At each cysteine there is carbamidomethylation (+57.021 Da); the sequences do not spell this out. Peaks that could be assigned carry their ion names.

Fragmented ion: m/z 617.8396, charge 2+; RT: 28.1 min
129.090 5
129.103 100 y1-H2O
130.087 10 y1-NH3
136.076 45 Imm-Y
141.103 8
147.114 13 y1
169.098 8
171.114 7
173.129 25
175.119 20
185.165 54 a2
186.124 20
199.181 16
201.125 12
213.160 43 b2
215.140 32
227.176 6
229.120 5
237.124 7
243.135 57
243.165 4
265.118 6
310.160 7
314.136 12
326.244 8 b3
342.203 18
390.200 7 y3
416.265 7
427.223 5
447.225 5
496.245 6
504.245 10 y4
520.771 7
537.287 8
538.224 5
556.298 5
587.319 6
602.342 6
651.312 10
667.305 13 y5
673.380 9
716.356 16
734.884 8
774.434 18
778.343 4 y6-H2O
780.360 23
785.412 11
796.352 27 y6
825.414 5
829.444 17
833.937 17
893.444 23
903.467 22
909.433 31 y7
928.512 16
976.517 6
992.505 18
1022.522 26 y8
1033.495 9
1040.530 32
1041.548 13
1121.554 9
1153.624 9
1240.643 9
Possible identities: {"LVILEYNNEK": "confident"}
Error: +3.4 ppm | Measured neutral mass: 1233.665 Da
Probably co-isolated: GKPTDLSIHETAWGLAR/3 at m/z 618.00, with y1 = 175.119, b2 = 186.124, y4 = 416.265, y5 = 602.342, y6 = 673.380, y7 = 774.434, y8 = 903.467, y9 = 1040.530, y10 = 1153.624, y11 = 1240.643

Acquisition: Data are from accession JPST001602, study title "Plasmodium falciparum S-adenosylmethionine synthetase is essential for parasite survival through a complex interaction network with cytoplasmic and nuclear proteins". Sample details: organism: Plasmodium falciparum; strain: NF54; extract: streptavidin pull-down of biotinylated proteins; method: nanoLC-MS/MS Orbitrap Exploris 480 DDA positive mode. Protease for the digest: trypsin. For these spectra the fragmentation method was HCD.